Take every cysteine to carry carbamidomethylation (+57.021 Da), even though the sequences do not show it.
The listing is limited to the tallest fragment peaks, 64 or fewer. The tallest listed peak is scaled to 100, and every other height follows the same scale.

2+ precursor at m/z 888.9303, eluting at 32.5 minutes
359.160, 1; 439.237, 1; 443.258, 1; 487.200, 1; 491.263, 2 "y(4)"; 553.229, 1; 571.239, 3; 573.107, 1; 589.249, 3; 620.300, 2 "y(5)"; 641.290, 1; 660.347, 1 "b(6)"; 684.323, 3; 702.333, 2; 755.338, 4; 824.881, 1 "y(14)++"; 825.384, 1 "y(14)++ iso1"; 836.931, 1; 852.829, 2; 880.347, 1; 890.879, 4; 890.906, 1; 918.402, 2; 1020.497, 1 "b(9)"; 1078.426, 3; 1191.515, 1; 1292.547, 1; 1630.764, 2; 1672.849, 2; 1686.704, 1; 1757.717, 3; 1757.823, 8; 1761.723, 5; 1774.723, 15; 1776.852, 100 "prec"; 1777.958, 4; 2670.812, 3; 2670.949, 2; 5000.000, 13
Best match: KGFNNVCSIHEWTGK, 90%
Modifications: only the fixed ones; Calculated monoisotopic mass: 1775.8413 Da; Precursor error: +2.6 ppm; Cleavages seen: 5 of 14

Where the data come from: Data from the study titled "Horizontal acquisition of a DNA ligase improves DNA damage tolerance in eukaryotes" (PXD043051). The sample was sourced from Adineta vaga. Conditions of this sample: material: whole animal soluble protein extract. The peptides come from proteins digested with trypsin. Spectra from timsTOF Pro.